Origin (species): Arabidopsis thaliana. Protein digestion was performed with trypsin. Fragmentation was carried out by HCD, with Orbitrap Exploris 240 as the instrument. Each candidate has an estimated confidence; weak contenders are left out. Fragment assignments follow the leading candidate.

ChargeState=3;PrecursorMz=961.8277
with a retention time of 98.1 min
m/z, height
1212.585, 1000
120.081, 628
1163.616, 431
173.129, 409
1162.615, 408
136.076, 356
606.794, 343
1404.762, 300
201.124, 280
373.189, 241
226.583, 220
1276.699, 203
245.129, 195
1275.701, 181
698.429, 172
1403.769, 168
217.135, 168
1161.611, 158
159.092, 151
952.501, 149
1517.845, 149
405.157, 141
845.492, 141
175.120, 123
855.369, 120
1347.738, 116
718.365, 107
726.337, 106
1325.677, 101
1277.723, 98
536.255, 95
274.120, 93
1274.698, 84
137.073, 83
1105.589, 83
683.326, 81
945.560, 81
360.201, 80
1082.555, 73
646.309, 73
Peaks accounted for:
175.12 y1
360.20 y3
726.34 y6
855.37 y7
1212.59 y10
606.79 y10^2+
1325.68 y11
1082.56 y19^2+
201.12 b2
173.13 a2
217.14 internal-FP-CO
245.13 internal-FP
373.19 internal-PFQ
536.26 internal-PFQY
683.33 internal-PFQYF
120.08 imm(F)
136.08 imm(Y)
Match: SIFPFQYFSIGASLIPFIEHNDANR (90%)
Chemical formula: C136H195N33O37; Calculated monoisotopic mass: 2882.4392 Da; Precursor mass error: +7.7 ppm; Bonds covered: 8 of 24; Measured neutral mass: 2882.461 Da; Residues whose order the peaks leave open: S1-I2, F3-Q6, Y7-L14, P16-I18, H20-D22, A23-N24